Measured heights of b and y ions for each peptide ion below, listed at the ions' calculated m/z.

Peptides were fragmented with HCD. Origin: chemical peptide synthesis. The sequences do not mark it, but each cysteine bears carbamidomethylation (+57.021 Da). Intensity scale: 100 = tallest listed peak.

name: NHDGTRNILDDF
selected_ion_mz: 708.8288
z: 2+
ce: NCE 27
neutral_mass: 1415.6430
mz: [166.086,252.109,281.113,367.136,396.140,398.178,454.720,509.224,511.262,525.205,568.776,626.289,651.807,681.306,736.351,795.349,892.452,908.433,993.500,1021.517,1050.521,1136.544,1165.548,1251.571]
intensity: [18,92,23,24,9,6,43,11,53,2,79,100,50,5,2,4,7,20,5,14,34,7,64,6]
annotation: ["y1","b2","y2","b3","y3","b7++","b8++","y4","b9++","b5","b10++","b11++","y11++","b6","y6","b7","y7","b8","y8","b9","y9","b10","y10","b11"]

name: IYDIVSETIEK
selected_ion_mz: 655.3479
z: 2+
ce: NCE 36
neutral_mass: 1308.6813
mz: [147.113,276.155,277.155,389.239,392.182,403.219,490.287,505.266,619.330,706.362,805.430,918.514,1033.541,1034.540,1196.604]
intensity: [21,44,34,21,100,3,36,3,44,55,47,17,43,10,13]
annotation: ["y1","y2","b2","y3","b3","y7++","y4","b4","y5","y6","y7","y8","y9","b9","y10"]

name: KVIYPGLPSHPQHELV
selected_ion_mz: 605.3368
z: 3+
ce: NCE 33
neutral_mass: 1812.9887
mz: [118.086,228.171,231.170,341.255,430.225,497.272,504.318,522.267,546.814,578.809,607.320,655.846,658.392,659.369,722.383,727.899,737.378,771.476,792.420,843.454,848.962,859.442,946.474,1043.527,1092.620,1213.632,1310.685]
intensity: [100,28,36,25,9,25,38,31,4,4,10,90,30,17,46,21,21,30,24,15,31,5,6,42,5,4,15]
annotation: ["y1","b2","y2","b3","y7++","y4","b4","y9++","b10++","y10++","y11++","y12++","b6","b12++","y6","b13++","y13++","b7","b14++","y15++","b15++","y7","y8","y9","b10","y11","y12"]

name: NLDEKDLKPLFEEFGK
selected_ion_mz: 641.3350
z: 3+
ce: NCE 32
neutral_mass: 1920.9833
mz: [147.113,204.134,228.134,343.161,351.203,358.167,378.682,472.204,480.245,483.750,527.282,547.798,583.824,600.299,604.340,609.288,661.853,715.326,725.901,756.356,786.401,790.422,828.410,847.935,869.440,888.446,904.477,956.505,966.493,1053.557,1094.588,1207.672,1322.699]
intensity: [20,19,29,9,26,2,1,5,14,64,6,7,1,2,8,16,6,30,15,55,3,15,20,51,25,2,7,5,100,1,7,5,4]
annotation: ["y1","y2","b2","b3","y3","b6++","y6++","b4","y4","y8++","b9++","y9++","b10++","b5","y10++","y5","y11++","b6","y12++","y6","b13++","y13++","b7","y14++","y7","b15++","y15++","b8","y8","b9","y9","y10","y11"]

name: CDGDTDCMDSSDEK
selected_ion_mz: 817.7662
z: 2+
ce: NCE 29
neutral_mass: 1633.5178
mz: [147.113,276.065,276.155,333.086,391.182,448.113,478.214,565.246,664.188,680.273,811.314,955.259,971.344,1086.371,1187.419,1302.446,1359.468,1474.494]
intensity: [21,100,34,38,22,57,33,57,8,60,50,6,98,79,91,12,87,12]
annotation: ["y1","b2","y2","b3","y3","b4","y4","y5","b6","y6","y7","b8","y8","y9","y10","y11","y12","y13"]

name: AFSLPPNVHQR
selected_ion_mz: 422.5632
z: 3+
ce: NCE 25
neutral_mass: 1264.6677
mz: [175.119,219.113,306.145,375.704,424.230,440.236,480.772,524.288,539.305,653.348,750.401,847.453]
intensity: [2,14,6,10,100,2,2,2,2,2,10,10]
annotation: ["y1","b2","b3","y6++","y7++","y3","y8++","y9++","y4","y5","y6","y7"]

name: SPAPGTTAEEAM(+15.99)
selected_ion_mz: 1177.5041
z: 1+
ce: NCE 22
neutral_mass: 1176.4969
mz: [511.251,612.299,667.260,683.336,768.308,812.378,922.382,941.421,993.419,1012.458,1090.472]
intensity: [3,8,3,10,2,21,100,31,32,40,3]
annotation: ["b6","b7","y6","b8","y7","b9","y9","b10","y10","b11","y11"]

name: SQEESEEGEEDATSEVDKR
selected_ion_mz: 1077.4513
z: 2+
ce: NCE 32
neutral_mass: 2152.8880
mz: [175.119,216.098,303.214,345.140,418.241,474.183,561.215,690.258,733.384,834.432,840.863,905.469,969.906,1020.496,1149.538,1278.581,1335.602,1464.645,1680.719]
intensity: [25,51,100,26,24,13,15,9,14,21,21,45,14,28,31,12,50,27,17]
annotation: ["y1","b2","y2","b3","y3","b4","b5","b6","y6","y7","y15++","y8","y17++","y9","y10","y11","y12","y13","y15"]

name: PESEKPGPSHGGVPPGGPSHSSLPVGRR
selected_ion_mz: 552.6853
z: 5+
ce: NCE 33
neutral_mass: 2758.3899
mz: [130.085,175.119,227.103,292.685,314.135,336.861,368.509,387.516,398.223,417.230,420.539,436.259,443.177,468.588,500.939,504.248,504.789,523.749,548.305,571.272,580.770,584.363,596.831,625.342,630.303,630.304,653.852,678.831,702.379,730.382,750.905,784.379,857.461,1259.601]
intensity: [7,16,19,7,7,8,2,6,10,8,7,19,5,14,100,5,14,9,16,5,19,4,10,10,75,75,30,8,60,10,27,5,5,3]
annotation: ["y3+++","y1","b2","y5++","b3","y9+++","b11+++","b12+++","y11+++","y12+++","b13+++","y8++","b4","y14+++","y15+++","b16+++","y9++","b10++","y10++","b5","b12++","y5","y11++","y12++","b20+++","b13++","y13++","b14++","y14++","y23+++","y15++","b17++","y18++","b13"]

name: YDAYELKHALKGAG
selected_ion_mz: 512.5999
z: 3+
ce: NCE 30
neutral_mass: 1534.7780
mz: [147.076,204.098,279.098,327.190,332.193,350.135,391.238,445.277,447.780,510.743,512.301,516.314,546.261,593.833,629.351,642.241,653.373,666.851,686.865,695.362,781.468,894.552,1023.595]
intensity: [2,2,55,14,20,17,3,9,11,1,22,12,1,39,100,1,25,1,95,1,9,6,4]
annotation: ["y2","y3","b2","y7++","y4","b3","y8++","y5","y9++","b8++","y10++","y6","b9++","y11++","y12++","b5","y7","b11++","y13++","b12++","y8","y9","y10"]